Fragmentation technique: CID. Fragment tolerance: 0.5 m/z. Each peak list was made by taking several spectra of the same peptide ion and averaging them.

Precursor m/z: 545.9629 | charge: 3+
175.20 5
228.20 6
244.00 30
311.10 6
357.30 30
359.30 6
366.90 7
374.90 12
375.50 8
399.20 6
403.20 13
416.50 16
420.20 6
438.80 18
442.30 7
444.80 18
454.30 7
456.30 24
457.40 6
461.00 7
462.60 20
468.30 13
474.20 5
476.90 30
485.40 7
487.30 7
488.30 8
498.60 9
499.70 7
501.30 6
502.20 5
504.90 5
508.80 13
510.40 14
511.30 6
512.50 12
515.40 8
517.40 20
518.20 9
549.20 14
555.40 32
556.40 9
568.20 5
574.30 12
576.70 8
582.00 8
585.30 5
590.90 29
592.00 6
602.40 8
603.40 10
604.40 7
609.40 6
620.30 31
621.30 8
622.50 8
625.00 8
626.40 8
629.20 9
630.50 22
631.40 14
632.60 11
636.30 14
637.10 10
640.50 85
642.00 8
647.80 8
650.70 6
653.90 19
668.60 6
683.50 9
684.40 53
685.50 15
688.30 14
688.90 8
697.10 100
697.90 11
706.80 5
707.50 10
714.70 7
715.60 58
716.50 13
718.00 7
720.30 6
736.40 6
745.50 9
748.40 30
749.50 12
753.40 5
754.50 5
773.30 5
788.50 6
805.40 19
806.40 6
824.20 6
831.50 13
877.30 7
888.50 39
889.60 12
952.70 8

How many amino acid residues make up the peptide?
Peptide length = 14 residues.

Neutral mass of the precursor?
Applying (m/z − 1.00728) × 3 yields 1634.867 Da.

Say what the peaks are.
b(12)(2+) at 697.10, b(11)(2+) at 640.50, y(6) at 684.40, y(8) at 888.50, y(5) at 555.40, b(5) at 620.30, y(2) at 244.00, b(8)(2+) at 476.90, y(3) at 357.30, b(6) at 748.40, b(10)(2+) at 590.90, y(4) at 456.30, b(7) at 805.40, y(8)(2+) at 444.80, y(7)(2+) at 416.50, y(6) isotope at 685.50, b(4) at 549.20, y(9)(2+) at 508.80, b(7)(2+) or b(3)-17 at 403.20, y(7) at 831.50, b(6) isotope at 749.50, b(6)(2+) at 374.90, y(8) isotope at 889.60, b(13)(2+) or y(13)-18(2+) at 745.50, y(5) isotope at 556.40, b(5) isotope at 621.30, b(7) isotope at 806.40, b(3) at 420.20, y(4) isotope at 457.40

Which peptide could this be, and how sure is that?
KQYEAQGFEVVIPK
Probability: 99%